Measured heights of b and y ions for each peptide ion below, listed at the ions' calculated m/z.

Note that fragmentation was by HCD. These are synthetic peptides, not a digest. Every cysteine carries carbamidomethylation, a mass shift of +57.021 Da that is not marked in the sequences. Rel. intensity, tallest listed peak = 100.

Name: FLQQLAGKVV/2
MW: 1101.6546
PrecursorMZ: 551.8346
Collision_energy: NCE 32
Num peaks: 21
118.086 32 y1
217.155 59 y2
261.160 100 b2
293.700 6 y6²⁺
345.250 21 y3
389.218 71 b3
402.271 71 y4
421.758 11 y8²⁺
443.761 7 b8²⁺
473.308 96 y5
493.295 4 b9²⁺
517.277 48 b4
586.392 64 y6
630.361 46 b5
701.398 36 b6
714.451 50 y7
758.420 20 b7
842.509 64 y8
886.515 21 b8
955.594 17 y9
985.583 24 b9

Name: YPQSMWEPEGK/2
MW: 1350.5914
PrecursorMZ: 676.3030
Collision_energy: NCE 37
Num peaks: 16
147.113 6 y1
204.134 41 y2
261.123 9 b2
333.177 7 y3
389.182 4 b3
430.230 100 y4
476.214 3 b4
559.272 10 y5
594.771 12 y10²⁺
745.352 12 y6
793.334 2 b6
876.392 8 y7
922.376 3 b7
963.424 28 y8
1091.483 8 y9
1188.535 2 y10

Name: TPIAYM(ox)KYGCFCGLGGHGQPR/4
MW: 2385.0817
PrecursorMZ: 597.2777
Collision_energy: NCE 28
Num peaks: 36
175.119 5 y1
199.108 31 b2
272.172 10 y2
297.659 13 y5²⁺
312.192 16 b3
326.170 7 y6²⁺
354.680 12 y7²⁺
383.229 13 b4
400.230 4 y3
411.222 4 y8²⁺
439.733 10 y9²⁺
457.252 25 y4
519.749 10 y10²⁺
521.257 3 b9²⁺
522.563 4 y14³⁺
546.292 5 b5
565.261 8 y15³⁺
593.283 30 y11²⁺
594.311 11 y5
614.273 18 y16³⁺
651.332 7 y6
662.960 3 b18³⁺
668.627 41 y17³⁺
673.298 11 y12²⁺
692.306 100 y18³⁺
701.809 34 y13²⁺
708.354 34 y7
730.001 43 y19³⁺
762.352 12 y20³⁺
783.333 30 b13²⁺
821.423 8 b7
847.388 29 y15²⁺
878.459 12 y9
920.906 4 y16²⁺
1002.437 4 y17²⁺
1038.490 10 y10